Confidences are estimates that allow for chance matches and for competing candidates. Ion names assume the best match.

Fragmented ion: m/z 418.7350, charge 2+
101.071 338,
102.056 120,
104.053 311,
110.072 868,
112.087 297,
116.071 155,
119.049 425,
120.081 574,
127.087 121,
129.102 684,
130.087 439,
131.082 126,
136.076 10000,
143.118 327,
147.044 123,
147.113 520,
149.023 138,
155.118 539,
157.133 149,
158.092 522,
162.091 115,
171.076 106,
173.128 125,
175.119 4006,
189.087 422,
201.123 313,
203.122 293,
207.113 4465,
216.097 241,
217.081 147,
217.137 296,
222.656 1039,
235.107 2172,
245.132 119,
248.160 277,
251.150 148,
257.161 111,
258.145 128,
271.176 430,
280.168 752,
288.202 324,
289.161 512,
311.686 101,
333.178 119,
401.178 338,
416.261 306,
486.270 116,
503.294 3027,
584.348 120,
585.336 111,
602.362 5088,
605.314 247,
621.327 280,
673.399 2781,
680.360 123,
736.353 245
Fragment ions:
175.12: y1
288.20: y2
416.26: y3
503.29: y4
602.36: y5
673.40: y6
235.11: b2
158.09: y1-NH3
271.18: y2-NH3
486.27: y4-NH3
584.35: y5-H2O
585.34: y5-NH3
207.11: a2
216.10: internal SQ
258.15: internal AVS
101.07: imm. Q
112.09: imm. R-NH3
136.08: imm. Y
Assignment: YAVSQLR, probability 99%
Error: +0.3 ppm | Share of listed intensity explained: 74% | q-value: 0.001 | Species: Homo sapiens | Measured neutral mass: 835.455 Da | Peptide ends: one end was not made by the enzyme | Order taken from the database: none

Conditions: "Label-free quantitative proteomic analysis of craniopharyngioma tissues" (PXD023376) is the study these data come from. The sample derives from Homo sapiens. Experimental condition: material: tumor tissue; clinical group: papillary craniopharyngioma. The peptides result from digestion with trypsin. Peptides were fragmented with HCD and the spectra were recorded on Q Exactive Plus.